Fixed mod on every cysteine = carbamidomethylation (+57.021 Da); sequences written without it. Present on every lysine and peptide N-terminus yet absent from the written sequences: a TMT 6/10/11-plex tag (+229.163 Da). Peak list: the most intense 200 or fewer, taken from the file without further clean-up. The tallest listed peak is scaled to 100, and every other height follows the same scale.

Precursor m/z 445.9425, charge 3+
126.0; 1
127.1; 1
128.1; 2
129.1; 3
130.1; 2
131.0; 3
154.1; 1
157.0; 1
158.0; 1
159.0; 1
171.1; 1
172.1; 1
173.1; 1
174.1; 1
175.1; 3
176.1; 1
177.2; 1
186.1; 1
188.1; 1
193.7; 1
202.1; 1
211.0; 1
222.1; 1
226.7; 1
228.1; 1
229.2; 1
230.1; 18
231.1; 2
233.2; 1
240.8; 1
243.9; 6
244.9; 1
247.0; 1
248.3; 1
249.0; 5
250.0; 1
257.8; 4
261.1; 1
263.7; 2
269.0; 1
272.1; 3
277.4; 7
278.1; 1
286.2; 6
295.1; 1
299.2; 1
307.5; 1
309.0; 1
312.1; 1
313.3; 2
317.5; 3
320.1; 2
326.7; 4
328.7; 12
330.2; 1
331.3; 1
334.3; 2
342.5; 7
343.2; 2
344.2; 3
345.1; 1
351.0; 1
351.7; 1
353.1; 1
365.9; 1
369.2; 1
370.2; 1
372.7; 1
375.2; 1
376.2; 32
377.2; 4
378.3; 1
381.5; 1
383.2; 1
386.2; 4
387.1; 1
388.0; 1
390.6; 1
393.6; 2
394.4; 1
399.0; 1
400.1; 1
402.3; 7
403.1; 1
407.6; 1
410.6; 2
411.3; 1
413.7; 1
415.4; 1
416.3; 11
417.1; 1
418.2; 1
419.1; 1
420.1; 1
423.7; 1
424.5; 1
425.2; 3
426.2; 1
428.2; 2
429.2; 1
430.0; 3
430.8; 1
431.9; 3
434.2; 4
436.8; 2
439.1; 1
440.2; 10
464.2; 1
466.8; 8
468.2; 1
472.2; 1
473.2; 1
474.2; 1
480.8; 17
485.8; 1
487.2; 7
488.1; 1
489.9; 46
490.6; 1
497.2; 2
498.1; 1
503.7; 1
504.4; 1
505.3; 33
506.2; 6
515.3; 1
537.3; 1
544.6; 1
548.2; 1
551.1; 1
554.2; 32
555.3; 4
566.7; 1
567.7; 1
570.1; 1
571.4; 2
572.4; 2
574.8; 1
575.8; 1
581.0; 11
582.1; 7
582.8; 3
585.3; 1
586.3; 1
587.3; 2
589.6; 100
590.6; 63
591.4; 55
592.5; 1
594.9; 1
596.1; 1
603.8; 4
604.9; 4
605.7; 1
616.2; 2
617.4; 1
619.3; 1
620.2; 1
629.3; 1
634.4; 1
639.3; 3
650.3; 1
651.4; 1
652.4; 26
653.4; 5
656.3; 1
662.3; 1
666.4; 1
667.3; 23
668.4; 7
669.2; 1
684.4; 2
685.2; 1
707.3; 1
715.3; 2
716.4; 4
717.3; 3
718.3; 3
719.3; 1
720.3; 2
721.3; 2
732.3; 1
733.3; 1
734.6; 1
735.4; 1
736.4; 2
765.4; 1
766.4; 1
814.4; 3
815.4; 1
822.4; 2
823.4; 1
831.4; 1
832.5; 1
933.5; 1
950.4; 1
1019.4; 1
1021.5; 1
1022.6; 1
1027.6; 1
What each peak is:
- y(1), 376.2
- y(2), 505.3
- y(3), 652.4
- y(5), 822.4
- b(1), 386.2
- b(3), 571.4
- b(4), 684.4
- b(5)++, 416.3
- b(6)++, 480.8
- y(2)-H2O, 487.2
- b(4)-NH3, 667.3
- prec-H2O+++, 440.2
- y(1) 13C, 377.2
- b(1) 13C, 387.1
- y(2)-H2O 13C, 488.1
- y(2) 13C, 506.2
- y(3) 13C, 653.4
- b(4)-NH3 13C, 668.4
- b(4) 13C, 685.2
- y(5) 13C, 823.4
Candidates, best first:
* RQGLFEK (99%)
Error: -1.5 ppm
Intensity explained: 25%
Bonds covered: 6 of 6
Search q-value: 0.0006
Species: Mus musculus
Observed mass: 1334.806 Da

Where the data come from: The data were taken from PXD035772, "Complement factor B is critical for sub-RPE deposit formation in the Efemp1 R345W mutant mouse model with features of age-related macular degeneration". The specimen is from Mus musculus. Proteins were cut into peptides with trypsin. Fragmentation: CID; instrument: Orbitrap Fusion Lumos. Expect fragment mass errors of up to 0.5 m/z.